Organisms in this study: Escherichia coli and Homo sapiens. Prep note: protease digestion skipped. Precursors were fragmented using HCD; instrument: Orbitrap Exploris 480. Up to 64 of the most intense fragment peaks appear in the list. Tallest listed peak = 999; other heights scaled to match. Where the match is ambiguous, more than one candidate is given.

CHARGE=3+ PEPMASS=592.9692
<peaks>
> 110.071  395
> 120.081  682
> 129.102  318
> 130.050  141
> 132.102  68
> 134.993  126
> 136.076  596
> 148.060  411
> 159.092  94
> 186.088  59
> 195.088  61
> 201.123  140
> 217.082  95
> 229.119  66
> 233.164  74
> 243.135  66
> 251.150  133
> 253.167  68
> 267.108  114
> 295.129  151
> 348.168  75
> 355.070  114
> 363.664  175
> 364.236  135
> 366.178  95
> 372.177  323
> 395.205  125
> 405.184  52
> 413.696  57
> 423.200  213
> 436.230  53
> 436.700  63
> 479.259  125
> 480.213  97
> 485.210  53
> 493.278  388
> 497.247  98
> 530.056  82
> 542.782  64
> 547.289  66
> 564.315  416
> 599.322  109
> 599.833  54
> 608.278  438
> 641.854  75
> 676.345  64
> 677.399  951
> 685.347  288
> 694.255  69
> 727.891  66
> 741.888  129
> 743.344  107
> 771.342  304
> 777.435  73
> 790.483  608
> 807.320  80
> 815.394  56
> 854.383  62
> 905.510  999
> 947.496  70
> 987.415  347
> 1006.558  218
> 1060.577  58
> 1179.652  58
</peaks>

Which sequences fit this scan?
GDIHGQYTDLLRLFE 0.99

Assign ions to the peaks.
- y1, 148.060
- y2, 295.129
- y4, 564.315
- y5, 677.399
- y6, 790.483
- y7, 905.510
- y8, 1006.558
- b4, 423.200
- b6, 608.278
- b7, 771.342
- b8++, 436.700
- b9, 987.415
- b12++, 685.347
- b13++, 741.888
- y1-H2O, 130.050
- y4-NH3, 547.289
- b4-H2O, 405.184
- b8-H2O, 854.383
- b9-H2O++, 485.210
- b12-H2O++, 676.345
- a4, 395.205
- a7, 743.344
- int(GQ), 186.088
- int(HG), 195.088
- int(DI-CO), 201.123
- int(TD), 217.082
- int(DI), 229.119
- int(IH), 251.150
- int(DIH), 366.178
- int(IHGQ), 436.230
- imm H, 110.071
- imm F, 120.081
- imm Y, 136.076

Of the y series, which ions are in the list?
y1, y2, y4, y5, y6, y7 and y8.